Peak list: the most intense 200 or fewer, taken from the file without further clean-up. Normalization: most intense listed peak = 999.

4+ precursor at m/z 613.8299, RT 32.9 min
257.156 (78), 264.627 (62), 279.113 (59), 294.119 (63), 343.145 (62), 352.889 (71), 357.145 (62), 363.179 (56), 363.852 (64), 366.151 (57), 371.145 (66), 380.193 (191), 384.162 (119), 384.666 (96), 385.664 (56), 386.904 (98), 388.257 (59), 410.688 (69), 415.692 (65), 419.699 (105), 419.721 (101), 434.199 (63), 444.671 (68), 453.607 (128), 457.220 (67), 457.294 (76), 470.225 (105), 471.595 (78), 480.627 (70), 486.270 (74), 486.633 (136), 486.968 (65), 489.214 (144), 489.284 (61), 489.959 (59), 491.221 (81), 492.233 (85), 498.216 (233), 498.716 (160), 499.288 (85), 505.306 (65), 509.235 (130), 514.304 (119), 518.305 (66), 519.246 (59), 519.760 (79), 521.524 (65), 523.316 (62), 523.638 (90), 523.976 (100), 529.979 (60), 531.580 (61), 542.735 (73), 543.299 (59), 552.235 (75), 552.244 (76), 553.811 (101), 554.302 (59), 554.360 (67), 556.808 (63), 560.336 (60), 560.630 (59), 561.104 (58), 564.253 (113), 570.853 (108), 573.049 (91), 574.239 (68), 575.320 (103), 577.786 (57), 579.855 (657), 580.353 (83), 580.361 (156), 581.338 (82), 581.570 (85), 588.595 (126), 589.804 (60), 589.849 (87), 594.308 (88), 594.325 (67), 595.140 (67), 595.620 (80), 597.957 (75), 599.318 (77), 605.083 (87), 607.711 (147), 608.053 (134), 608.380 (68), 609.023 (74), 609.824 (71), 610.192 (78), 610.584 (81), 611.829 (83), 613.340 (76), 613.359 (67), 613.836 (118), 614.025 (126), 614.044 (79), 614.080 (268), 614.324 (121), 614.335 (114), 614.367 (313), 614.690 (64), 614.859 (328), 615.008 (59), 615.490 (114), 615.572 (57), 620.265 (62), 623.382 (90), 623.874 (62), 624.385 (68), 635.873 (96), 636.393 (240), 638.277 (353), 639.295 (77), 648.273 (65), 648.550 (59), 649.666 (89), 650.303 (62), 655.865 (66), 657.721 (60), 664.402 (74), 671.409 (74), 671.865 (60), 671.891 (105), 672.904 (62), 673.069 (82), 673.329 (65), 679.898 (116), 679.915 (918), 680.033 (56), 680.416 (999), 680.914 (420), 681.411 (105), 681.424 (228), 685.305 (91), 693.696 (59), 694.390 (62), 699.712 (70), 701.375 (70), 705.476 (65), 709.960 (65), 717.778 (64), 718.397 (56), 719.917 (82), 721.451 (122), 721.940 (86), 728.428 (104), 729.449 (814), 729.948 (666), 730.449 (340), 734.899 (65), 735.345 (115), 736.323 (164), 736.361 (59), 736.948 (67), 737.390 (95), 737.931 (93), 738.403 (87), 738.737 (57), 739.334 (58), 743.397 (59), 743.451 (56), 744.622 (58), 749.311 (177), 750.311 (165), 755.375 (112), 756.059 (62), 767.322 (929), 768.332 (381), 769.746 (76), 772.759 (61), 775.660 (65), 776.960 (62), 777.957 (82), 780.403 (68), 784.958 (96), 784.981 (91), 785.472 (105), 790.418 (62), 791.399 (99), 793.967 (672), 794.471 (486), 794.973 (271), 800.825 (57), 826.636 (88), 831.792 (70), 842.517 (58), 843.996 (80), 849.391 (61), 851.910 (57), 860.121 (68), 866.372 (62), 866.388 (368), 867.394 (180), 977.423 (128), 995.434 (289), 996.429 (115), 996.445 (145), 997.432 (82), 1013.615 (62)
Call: ELHEEEVEVSLPRFKIEQKL, probability 99%
Calculated mass: 2451.3009 Da
Intensity explained: 50%
Cleavages seen: 12 of 19
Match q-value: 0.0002
Source protein: Serpin I2 (Serpini2, Q9JK88)
Protein positions: 277-296
Taxon: Mus musculus
Fragment annotation: 388.26 (y3); 579.86 (y9++); 386.90 (y9+++); 636.39 (y10++); 679.92 (y11++); 453.61 (y11+++); 729.45 (y12++); 486.63 (y12+++); 793.97 (y13++); 737.39 (y18+++); 581.57 (y19++++); 380.19 (b3); 509.24 (b4); 638.28 (b5); 767.32 (b6); 384.16 (b6++); 866.39 (b7); 995.43 (b8); 498.22 (b8++); 499.29 (y4-H2O); 570.85 (y9-H2O++); 671.41 (y11-NH3++); 784.96 (y13-H2O++); 491.22 (b4-H2O); 620.27 (b5-H2O); 749.31 (b6-H2O); 977.42 (b8-H2O); 489.21 (b8-H2O++); 613.84 (precursor++++); 384.67 (b6++ iso1); 486.97 (y12+++ iso1); 498.72 (b8++ iso1); 580.35 (y9++ iso1); 580.36 (y9++ iso1); 680.42 (y11++ iso1); 680.91 (y11++ iso2); 681.41 (y11++ iso3); 729.95 (y12++ iso1); 730.45 (y12++ iso2); 750.31 (b6-H2O iso1); 768.33 (b6 iso1); 794.47 (y13++ iso1); 794.97 (y13++ iso2); 867.39 (b7 iso1); 996.43 (b8 iso1); 996.45 (b8 iso1); 997.43 (b8 iso2)

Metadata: The sample derives from Mus musculus. Recorded for this sample: material: pancreas; extract: endogenous peptide extract. Enzyme field: none; sample not digested. These spectra were measured on timsTOF HT.